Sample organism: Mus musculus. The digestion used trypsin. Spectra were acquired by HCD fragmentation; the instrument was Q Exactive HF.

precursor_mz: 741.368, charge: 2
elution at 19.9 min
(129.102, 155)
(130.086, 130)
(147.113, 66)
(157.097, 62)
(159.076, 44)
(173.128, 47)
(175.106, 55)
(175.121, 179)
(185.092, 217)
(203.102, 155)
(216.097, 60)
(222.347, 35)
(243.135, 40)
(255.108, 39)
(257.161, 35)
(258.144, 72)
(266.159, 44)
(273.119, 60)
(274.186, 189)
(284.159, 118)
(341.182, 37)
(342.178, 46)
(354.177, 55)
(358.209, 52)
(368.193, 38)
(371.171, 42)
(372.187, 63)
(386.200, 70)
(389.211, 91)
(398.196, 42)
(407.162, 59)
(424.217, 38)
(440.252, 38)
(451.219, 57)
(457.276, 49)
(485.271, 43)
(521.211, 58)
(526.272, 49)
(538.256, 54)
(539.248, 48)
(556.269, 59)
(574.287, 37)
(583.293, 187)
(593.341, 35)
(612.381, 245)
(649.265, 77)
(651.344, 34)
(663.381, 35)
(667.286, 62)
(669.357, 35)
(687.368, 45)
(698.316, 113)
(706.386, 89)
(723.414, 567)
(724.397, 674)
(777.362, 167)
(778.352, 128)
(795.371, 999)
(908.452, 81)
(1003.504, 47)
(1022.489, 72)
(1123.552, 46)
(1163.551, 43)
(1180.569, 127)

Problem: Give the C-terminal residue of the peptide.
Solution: K = lysine.

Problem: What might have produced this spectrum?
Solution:
- TTVGTNIPN(+0.98)GHNQK: 99%

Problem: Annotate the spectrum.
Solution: y7 795.371; b2-H2O 185.092; y5 583.293; b2 203.102; y1-H2O 129.102; y1-NH3 130.086; y7-NH3 778.352; y11 1180.569; b3-H2O 284.159; y6 698.316; y3 389.211; y8 908.452; PN(+0.98)GHNQ internal 649.265; y9 1022.489; y2-NH3 258.144; GTNI internal 386.200; y1 147.113; y3-NH3 372.187; VG internal 157.097; GTN internal 273.119; TN internal 216.097; b6-H2O 556.269; PN(+0.98)GHN internal 521.211; a2 175.106; b11-H2O++ 538.256; y4 526.272; y10 1123.552; b7 687.368; GT internal 159.076; y11-NH3 1163.551; y7++ 398.196; GTN-H2O internal 255.108; b6 574.287; b4-H2O 341.182; b7-H2O 669.357; y2-H2O 257.161

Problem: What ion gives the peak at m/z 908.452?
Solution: m/z 908.452 = y8; the last 8 residues (IPNGHNQK), charge 1+.

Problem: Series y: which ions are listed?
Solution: y1, y3, y4, y5, y6, y7, y8, y9, y10 and y11.